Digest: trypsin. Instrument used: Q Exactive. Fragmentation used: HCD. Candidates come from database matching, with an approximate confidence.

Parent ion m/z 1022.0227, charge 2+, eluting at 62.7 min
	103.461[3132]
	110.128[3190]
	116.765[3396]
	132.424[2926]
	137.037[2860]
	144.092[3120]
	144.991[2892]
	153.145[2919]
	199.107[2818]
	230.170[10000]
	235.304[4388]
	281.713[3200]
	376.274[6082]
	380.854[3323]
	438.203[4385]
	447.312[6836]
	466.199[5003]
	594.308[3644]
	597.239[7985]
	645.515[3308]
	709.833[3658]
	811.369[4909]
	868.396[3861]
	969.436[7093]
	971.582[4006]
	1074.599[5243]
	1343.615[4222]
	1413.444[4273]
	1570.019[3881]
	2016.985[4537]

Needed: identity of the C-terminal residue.
The residue is lysine (K).

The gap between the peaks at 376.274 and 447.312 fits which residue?
The match is alanine (A): gap 71.038, residue mass 71.037.

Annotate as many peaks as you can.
{"intact tag": 230.170, "y1": 376.274, "a2": 438.203, "y2": 447.312, "b2": 466.199, "b3": 597.239, "b5": 811.369, "b6": 868.396, "b7": 969.436, "y8": 1074.599}

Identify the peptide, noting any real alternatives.
[TMT6plex]-SC[Methylthio]MLTGTPESVQSAK[TMT6plex], very strong